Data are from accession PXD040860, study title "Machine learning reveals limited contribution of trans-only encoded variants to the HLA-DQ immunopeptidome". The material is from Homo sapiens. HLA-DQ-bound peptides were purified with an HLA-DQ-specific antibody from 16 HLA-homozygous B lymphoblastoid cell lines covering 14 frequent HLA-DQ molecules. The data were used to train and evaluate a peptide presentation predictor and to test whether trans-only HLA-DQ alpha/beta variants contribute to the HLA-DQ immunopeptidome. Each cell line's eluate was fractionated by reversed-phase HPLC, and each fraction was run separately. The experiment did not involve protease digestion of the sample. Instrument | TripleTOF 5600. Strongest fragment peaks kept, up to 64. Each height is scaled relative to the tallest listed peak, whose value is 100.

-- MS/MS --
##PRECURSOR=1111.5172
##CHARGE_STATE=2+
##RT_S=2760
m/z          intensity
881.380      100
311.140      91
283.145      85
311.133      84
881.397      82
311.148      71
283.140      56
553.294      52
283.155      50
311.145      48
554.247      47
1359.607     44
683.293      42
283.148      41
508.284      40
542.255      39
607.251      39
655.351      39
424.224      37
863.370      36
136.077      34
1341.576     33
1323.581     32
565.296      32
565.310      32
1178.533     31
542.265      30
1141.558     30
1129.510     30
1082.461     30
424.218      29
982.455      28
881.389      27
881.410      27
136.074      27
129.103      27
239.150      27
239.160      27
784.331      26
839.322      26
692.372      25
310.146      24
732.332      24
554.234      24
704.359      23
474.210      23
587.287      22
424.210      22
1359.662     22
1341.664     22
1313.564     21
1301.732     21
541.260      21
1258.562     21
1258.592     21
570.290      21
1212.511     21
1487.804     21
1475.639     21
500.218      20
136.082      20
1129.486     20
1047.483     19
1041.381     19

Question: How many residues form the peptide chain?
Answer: Length: 17 residues.

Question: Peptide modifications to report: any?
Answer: No modification to report.

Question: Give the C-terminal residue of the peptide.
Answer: Tyrosine (Y).

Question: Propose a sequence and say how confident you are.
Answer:
- FYLLYYTEFTPTEKDEY (prob. 98%)

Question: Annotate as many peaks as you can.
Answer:
311.140 → b2
283.145 → a2
554.247 → y4
1359.607 → y11
683.293 → y5
424.224 → b3
863.370 → y7-18
136.077 → immonium Y
1341.576 → y11-18
1129.510 → y9
982.455 → y8
881.389 → y7
784.331 → y6
1341.664 → b10
1258.562 → y10

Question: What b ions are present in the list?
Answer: b2, b3 and b10.

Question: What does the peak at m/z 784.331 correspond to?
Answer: m/z 784.331 is identified as y6, representing the last 6 residues (TEKDEY), charge 1+.

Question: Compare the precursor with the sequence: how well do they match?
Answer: The expected m/z is 1111.5144, making the error +2.5 ppm.